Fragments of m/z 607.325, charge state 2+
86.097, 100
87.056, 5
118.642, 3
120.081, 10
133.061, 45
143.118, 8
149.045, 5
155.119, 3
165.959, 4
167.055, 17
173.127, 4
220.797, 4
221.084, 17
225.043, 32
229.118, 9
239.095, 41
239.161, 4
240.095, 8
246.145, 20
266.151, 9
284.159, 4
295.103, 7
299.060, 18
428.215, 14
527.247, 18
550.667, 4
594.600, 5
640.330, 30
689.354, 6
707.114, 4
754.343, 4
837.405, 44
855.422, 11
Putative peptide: [+42.0106]-LQDQLNTLLN
P(correct): 85%
Formula: C52H88N14O19 | Share of listed intensity explained: 57% | Bonds covered: 6 of 9 | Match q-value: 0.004 | Taxon: Flavobacterium johnsoniae | Observed mass: 1212.635 Da | Order taken from the database: L1-Q2, D3-Q4, N6-T7
Labelled peaks:
86.097, 100 (Imm-L/I)
87.056, 5 (Imm-N)
118.642, 3 (unknown)
120.081, 10 (unknown)
133.061, 45 (y(1))
143.118, 8 (unknown)
149.045, 5 (unknown)
155.119, 3 (unknown)
165.959, 4 (unknown)
167.055, 17 (unknown)
173.127, 4 (unknown)
220.797, 4 (unknown)
221.084, 17 (unknown)
225.043, 32 (unknown)
229.118, 9 (y(2)-NH3)
239.095, 41 (unknown)
239.161, 4 (unknown)
240.095, 8 (unknown)
246.145, 20 (y(2))
266.151, 9 (b(2)-H2O)
284.159, 4 (b(2))
295.103, 7 (unknown)
299.060, 18 (unknown)
428.215, 14 (unknown)
527.247, 18 (b(4))
550.667, 4 (unknown)
594.600, 5 (unknown)
640.330, 30 (b(5))
689.354, 6 (unknown)
707.114, 4 (unknown)
754.343, 4 (unknown)
837.405, 44 (b(7)-H2O)
855.422, 11 (b(7))

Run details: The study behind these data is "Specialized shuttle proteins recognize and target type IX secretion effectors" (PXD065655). The specimen is from Flavobacterium johnsoniae. Experimental condition: strain: CJ1827 (streptomycin-resistant derivative of ATCC 17061); material: cell lysate; medium: Casitone Yeast Extract (CYE); extract: anti-GFP co-immunoprecipitation after DSSO cross-linking. Cleavage enzyme: trypsin. Note that the instrument was Q Exactive Plus. Charge deconvolution was applied to those fragments whose charge was readable.